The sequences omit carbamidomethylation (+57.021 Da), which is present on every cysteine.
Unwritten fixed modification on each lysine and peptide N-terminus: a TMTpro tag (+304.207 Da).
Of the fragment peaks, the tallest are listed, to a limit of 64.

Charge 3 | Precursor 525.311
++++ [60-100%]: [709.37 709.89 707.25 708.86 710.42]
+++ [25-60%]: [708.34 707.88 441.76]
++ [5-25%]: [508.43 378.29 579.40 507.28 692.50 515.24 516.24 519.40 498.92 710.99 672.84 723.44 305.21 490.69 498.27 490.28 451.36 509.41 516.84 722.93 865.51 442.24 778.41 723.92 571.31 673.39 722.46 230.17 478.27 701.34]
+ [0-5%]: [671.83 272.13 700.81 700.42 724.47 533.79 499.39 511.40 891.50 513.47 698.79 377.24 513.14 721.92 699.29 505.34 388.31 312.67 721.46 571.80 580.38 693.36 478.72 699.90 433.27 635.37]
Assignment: YREEIAGK [90%]
Molecular formula: C58[13C]14H118N14[15N]4O20
Measured neutral mass: 1572.911 Da
Order not shown by the fragments: Y1-E4
Annotated peaks: y1+ at 451.36, y2+ at 508.43, y3+ at 579.40, y4+ at 692.50, b4++ at 441.76, b5++ at 498.27, b6++ at 533.79, p-H2O+++ at 519.40, y2+ iso1 at 509.41, y3+ iso1 at 580.38, y4+ iso1 at 693.36

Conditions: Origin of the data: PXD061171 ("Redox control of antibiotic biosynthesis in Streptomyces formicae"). Source organism: Streptomyces formicae. Proteins were subjected to digestion with trypsin. How were the spectra acquired? On Orbitrap Eclipse, using CID. Fragments were measured at unit resolution, so match them within 0.5 m/z.